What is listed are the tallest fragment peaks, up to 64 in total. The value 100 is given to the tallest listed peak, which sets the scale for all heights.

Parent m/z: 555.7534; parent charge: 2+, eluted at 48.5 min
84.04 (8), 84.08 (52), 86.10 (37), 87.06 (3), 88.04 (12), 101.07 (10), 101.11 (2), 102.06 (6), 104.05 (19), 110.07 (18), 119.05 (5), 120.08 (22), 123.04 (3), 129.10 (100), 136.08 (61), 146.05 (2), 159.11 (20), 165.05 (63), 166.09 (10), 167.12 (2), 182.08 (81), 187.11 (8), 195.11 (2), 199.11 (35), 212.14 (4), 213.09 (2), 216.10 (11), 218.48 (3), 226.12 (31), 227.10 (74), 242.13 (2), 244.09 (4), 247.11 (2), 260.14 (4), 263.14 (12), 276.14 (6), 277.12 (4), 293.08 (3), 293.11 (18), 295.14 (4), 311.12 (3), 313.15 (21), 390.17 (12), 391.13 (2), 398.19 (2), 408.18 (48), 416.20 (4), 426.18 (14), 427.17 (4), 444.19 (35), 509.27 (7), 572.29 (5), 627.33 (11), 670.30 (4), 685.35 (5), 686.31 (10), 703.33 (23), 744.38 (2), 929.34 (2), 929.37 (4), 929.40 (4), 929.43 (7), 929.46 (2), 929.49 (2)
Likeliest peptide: KMPQSMPEY
Estimated confidence: 0.99
Monoisotopic mass: 1109.4886 Da
Precursor error: +3.3 ppm
Intensity explained: 43%
Bond coverage: 5 of 8
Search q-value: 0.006
Source protein: Lon protease homolog 2, peroxisomal (LONP2, Q86WA8)
Residues: 299-307
Taxon: Homo sapiens
Measured neutral mass: 1109.492 Da
Order taken from the database: K1-M2, P3-S5
Peak identities: 182.08 y1+ | 311.12 y2+ | 408.18 y3+ | 260.14 b2+ | 572.29 b5+ | 703.33 b6+ | 929.43 b8+ | 293.11 y2-H2O+ | 390.17 y3-H2O+ | 242.13 b2-H2O+ | 686.31 b6-NH3+ | 101.11 a1+ | 295.14 internal PQS-H2O | 313.15 internal PQS | 444.19 internal MPQS | 84.04 E-H2O immonium | 84.08 K-NH3 immonium | 101.07 Q immonium | 102.06 E immonium | 104.05 M immonium | 136.08 Y immonium

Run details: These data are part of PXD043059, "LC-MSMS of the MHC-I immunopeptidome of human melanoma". Derived from Homo sapiens. Experimental condition: extract: MHC class I immunoprecipitated peptides. There was no protease digestion in this experiment. Data were collected on orbitrap.